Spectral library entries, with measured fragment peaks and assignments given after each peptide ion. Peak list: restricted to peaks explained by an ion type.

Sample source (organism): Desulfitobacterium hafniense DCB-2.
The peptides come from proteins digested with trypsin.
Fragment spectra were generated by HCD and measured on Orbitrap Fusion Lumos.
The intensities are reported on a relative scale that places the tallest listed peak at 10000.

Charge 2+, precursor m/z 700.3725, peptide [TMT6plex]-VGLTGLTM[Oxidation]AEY
136.076 = 1168 <imm. Y>
182.082 = 1099 <y1+>
230.171 = 10000 <whole tag>
293.114 = 980 <y2-H2O+>
301.245 = 569 <a1+>
329.240 = 856 <b1+>
386.262 = 1149 <b2+>
471.352 = 820 <a3+>
499.346 = 1903 <b3+>
600.395 = 2359 <b4+>
639.406 = 696 <b5-H2O+>
657.416 = 6772 <b5+>
742.506 = 1768 <a6+>
770.501 = 3341 <b6+>
853.538 = 3228 <b7-H2O+>
871.549 = 1946 <b7+>
954.586 = 536 <b8-CH4SO+>
Estimated confidence: secure